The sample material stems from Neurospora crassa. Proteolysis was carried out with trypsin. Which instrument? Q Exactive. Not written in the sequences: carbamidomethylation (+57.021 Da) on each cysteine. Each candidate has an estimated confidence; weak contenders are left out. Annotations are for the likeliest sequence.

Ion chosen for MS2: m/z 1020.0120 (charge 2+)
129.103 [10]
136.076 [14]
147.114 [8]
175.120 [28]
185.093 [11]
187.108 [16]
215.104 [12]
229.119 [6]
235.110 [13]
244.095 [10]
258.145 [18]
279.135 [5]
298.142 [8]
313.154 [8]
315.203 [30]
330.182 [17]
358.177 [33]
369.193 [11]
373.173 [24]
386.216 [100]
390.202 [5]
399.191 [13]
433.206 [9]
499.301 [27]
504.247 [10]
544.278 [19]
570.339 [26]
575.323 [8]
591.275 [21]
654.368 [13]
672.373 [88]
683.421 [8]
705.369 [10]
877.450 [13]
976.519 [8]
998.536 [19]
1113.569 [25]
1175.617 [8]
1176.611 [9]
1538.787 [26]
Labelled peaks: 386.22 y3, 175.12 y1, 499.30 y4, 1538.79 y14, 570.34 y5, 1113.57 y10, 373.17 b4, 998.54 y9, 258.15 b3, 369.19 y3-NH3, 244.10 int(DQ), 313.15 int(PTN), 683.42 y6, 229.12 int(LD)
Assignment: SGLDQPTNLDNNSLALPNR
Certainty: 99%
Lower-ranked matches: none close
Theoretical neutral mass: 2038.0079 Da; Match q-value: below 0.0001; From protein: C2H2 type zinc finger domain-containing protein (NCU07952, Q7S932); Protein positions: 369-387; Residues the ladder does not order: S1-L3, P6-L9, N11-S13, P17-N18